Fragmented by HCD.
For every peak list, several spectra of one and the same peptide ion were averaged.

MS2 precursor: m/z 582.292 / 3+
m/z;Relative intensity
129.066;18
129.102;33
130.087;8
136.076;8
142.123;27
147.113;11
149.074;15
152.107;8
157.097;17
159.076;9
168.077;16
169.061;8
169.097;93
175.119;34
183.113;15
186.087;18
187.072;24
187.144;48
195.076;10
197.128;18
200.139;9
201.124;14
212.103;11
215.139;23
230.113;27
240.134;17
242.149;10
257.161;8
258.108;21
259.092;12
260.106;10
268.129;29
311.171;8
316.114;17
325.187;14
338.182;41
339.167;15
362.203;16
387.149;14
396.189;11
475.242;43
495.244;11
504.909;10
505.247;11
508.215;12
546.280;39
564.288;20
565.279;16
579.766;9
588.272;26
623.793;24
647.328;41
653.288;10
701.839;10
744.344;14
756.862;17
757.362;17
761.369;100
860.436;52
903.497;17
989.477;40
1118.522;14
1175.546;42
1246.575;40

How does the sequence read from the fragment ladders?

The neutral mass calculated from the precursor m/z 582.292 and charge 3+ is 1743.854 Da.

y ions in order from the C-terminus, measured from water plus a proton (19.018):
y1 175.119: +156.101 = R
y2 338.182: +163.063 = Y
y3 475.242: +137.060 = H
y4 546.280: +71.038 = A
y5 647.328: +101.048 = T
y6 761.369: +114.041 = N
y7 860.436: +99.067 = V
y8 989.477: +129.041 = E
y9 1118.522: +129.045 = E
y10 1175.546: +57.024 = G
y11 1246.575: +71.029 = A
From the end of the y ladder to the whole peptide (MH+): 498.29 = a stretch of undetermined residues

These singly charged ions give only part of the sequence: (498.29 Da)AGEEVNTAHYR.

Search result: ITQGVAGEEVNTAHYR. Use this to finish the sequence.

498.29 Da is ITQGV, whose residues add up to 498.280.
Calculated mass 1743.854 Da; observed 1743.854 Da.

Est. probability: 0.99
Peak annotations: 175.119 (y1+), 338.182 (y2+), 475.242 (y3+), 546.280 (y4+), 647.328 (y5+), 761.369 (y6+), 860.436 (y7+), 989.477 (y8+), 495.244 (y8++), 1118.522 (y9+), 1175.546 (y10+), 588.272 (y10++), 1246.575 (y11+), 623.793 (y11++), 701.839 (y13++), 215.139 (b2+), 744.344 (y6-NH3+), 579.766 (y10-NH3++), 756.862 (y14-H2O++), 757.362 (y14-NH3++), 197.128 (b2-H2O+), 325.187 (b3-H2O+), 187.144 (a2+), 129.066 (internal-AG), 129.102 (internal-GV-CO), 157.097 (internal-GV), 159.076 (internal-GE-CO), 169.061 (internal-GE-H2O), 186.087 (internal-QG), 187.072 (internal-GE), 212.103 (internal-TQ-H2O), 230.113 (internal-TQ), 258.108 (internal-AGE), 259.092 (internal-EE), 316.114 (internal-GEE), 387.149 (internal-AGEE), 136.076 (Y immonium)